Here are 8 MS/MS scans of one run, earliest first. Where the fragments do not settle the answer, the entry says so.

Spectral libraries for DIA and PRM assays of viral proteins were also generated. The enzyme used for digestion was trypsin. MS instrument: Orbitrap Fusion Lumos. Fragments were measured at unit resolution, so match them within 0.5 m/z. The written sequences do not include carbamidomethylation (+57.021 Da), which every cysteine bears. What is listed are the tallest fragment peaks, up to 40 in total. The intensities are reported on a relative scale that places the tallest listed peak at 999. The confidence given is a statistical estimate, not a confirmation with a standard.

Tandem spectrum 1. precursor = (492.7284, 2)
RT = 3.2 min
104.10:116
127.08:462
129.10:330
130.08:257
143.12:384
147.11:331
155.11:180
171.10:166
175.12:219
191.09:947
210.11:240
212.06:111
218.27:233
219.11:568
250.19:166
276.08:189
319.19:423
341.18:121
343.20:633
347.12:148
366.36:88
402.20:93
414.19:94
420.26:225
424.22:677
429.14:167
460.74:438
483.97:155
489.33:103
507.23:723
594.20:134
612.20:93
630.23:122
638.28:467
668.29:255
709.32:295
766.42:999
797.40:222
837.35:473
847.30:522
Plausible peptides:
1. M(+15.99)AGAMSTTAK: near certain
Calculated monoisotopic mass: 983.4416 Da
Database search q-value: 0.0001
Ion assignments: 104.10 is imm M, 129.10 is y1-18, 147.11 is y1, 191.09 is a2, 218.27 is y2, 219.11 is b2, 276.08 is b3, 319.19 is y3, 347.12 is b4, 402.20 is y4-18, 420.26 is y4, 483.97 is parent-18^2, 489.33 is y5-18, 507.23 is y5, 638.28 is y6, 709.32 is y7, 766.42 is y8, 837.35 is y9

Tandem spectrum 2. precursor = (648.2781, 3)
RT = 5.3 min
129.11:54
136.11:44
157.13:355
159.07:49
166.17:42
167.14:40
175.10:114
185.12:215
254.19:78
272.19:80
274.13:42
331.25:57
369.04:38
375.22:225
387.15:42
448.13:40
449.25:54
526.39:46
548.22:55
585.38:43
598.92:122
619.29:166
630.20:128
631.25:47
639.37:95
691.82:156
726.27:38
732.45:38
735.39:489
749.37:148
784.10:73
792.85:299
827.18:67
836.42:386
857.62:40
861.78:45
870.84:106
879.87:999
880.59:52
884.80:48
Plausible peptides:
1. SPSSDSWTCADTSTERR: near certain
Calculated monoisotopic mass: 1941.8123 Da
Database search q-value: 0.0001
Ion assignments: 157.13 is a2 or y1-18, 159.07 is imm W, 166.17 is y2^2, 175.10 is y1, 185.12 is b2, 254.19 is b3-18, 272.19 is b3, 331.25 is y2, 375.22 is y6^2, 548.22 is y9^2, 598.92 is y10^2, 619.29 is y16^3, 639.37 is b12-18^2, 691.82 is y11^2 or b13^2, 732.45 is y6-17, 735.39 is y12^2, 749.37 is y6, 792.85 is y13^2, 836.42 is y14^2, 870.84 is y15-18^2, 879.87 is y15^2, 884.80 is b16^2

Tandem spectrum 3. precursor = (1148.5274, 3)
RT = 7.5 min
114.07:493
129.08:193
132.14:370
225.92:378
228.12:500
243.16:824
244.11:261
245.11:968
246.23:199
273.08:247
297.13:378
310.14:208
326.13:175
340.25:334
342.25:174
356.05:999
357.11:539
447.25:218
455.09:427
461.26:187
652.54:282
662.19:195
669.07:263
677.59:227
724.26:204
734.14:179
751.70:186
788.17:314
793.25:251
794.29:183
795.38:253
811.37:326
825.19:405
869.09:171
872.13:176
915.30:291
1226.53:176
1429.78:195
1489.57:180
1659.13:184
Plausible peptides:
1. (+42.01)-ANQVNGNAVQLKEEEEPM(+15.99)DTSSVTHTEHYK: very likely
Calculated monoisotopic mass: 3442.5583 Da
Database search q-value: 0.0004
Ion assignments: 114.07 is b1, 129.08 is y1-18, 228.12 is b2, 310.14 is y2, 356.05 is b3, 447.25 is y3, 455.09 is b4, 811.37 is b8, 825.19 is b15-18^2 or y14^2, 915.30 is y7

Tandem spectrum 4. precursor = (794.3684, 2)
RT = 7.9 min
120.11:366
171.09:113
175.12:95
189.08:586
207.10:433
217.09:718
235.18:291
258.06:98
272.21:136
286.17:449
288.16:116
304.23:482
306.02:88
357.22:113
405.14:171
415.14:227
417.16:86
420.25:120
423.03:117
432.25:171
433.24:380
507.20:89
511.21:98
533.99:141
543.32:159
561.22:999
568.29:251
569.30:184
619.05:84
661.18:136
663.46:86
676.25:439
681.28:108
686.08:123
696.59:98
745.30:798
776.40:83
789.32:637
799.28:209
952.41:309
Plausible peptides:
1. SESFANYIDEREK: near certain
Calculated monoisotopic mass: 1586.7213 Da
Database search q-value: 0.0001
Ion assignments: 120.11 is imm F, 189.08 is a2, 217.09 is b2, 258.06 is y2-18, 304.23 is b3, 415.14 is y3-17, 432.25 is y3, 533.99 is y8^2, 543.32 is y4-18, 561.22 is y4, 676.25 is y5, 789.32 is y6, 799.28 is b7, 952.41 is y7

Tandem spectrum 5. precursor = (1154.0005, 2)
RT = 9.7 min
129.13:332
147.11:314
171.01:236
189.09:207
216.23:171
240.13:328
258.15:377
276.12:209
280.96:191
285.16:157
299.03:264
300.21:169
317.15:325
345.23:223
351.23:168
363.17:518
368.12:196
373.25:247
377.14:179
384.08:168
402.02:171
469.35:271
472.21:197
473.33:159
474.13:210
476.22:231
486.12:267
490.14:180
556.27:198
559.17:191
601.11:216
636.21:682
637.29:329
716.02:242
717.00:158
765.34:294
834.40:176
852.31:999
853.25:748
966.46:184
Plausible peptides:
1. SSTSGATSFGSNEEISECLSEK: very likely
Calculated monoisotopic mass: 2305.9856 Da
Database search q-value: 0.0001
Ion assignments: 129.13 is y1-18, 147.11 is y1, 258.15 is b3-18 or y2-18, 276.12 is b3 or y2, 345.23 is y3-18 or b4-18, 363.17 is y3 or b4, 476.22 is y4, 636.21 is y5, 637.29 is y5 M+1, 765.34 is y6, 834.40 is y7-18, 852.31 is y7

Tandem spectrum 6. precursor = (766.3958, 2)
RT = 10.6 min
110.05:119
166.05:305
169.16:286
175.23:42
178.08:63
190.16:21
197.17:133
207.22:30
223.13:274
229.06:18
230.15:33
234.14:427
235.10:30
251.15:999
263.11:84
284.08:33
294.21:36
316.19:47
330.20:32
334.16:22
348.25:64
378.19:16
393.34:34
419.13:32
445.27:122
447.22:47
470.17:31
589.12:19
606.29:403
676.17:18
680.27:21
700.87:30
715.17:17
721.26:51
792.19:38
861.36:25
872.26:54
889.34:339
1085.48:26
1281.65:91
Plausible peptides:
1. LHPVPVPADWMNR: near certain
Calculated monoisotopic mass: 1530.7766 Da
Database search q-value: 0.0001
Ion assignments: 110.05 is imm H, 175.23 is y1, 223.13 is a2, 251.15 is b2, 330.20 is b3-18, 348.25 is b3, 419.13 is a4, 445.27 is y7^2, 447.22 is b4, 606.29 is y4, 700.87 is y12-18^2, 721.26 is y5, 792.19 is y6, 872.26 is y7-17, 889.34 is y7, 1085.48 is y9, 1281.65 is y11

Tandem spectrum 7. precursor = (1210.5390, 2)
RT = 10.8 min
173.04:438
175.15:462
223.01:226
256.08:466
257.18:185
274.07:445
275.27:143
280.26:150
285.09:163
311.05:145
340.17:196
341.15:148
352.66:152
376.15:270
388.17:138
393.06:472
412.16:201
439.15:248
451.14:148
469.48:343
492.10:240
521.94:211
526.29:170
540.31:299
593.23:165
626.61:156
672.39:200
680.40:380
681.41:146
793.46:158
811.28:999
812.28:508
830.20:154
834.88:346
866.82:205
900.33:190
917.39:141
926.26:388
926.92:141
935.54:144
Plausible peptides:
1. TATVGGAMM(+15.99)GSTHIYDMSTVMSR: toss-up
2. TATVGGAM(+15.99)MGSTHIYDMSTVMSR: long shot
Ion assignments, taking the likeliest candidate: 173.04 is b2, 175.15 is y1, 256.08 is b3-18, 274.07 is b3, 376.15 is y3-17, 393.06 is y3, 412.16 is b5-18, 492.10 is y4, 540.31 is b7-18, 593.23 is y5, 680.40 is y6, 681.41 is y6 M+1, 811.28 is y7, 812.28 is y7 M+1, 926.26 is y8

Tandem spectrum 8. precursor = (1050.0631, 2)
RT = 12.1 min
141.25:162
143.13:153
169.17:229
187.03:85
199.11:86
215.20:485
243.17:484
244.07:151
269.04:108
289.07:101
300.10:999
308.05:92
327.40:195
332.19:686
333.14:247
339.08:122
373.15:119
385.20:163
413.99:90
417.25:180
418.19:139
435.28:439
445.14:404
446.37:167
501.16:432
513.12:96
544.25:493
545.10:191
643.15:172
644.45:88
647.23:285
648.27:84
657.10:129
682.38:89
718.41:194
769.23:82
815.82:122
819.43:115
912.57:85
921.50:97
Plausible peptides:
1. LEGIPAYIVVPQTAPDCKK: very likely
Calculated monoisotopic mass: 2098.1133 Da
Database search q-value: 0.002
Ion assignments: 215.20 is a2, 243.17 is b2, 300.10 is b3, 385.20 is a4, 417.25 is y3-18, 435.28 is y3, 647.23 is y5, 648.27 is y5 M+1, 718.41 is y6, 819.43 is y7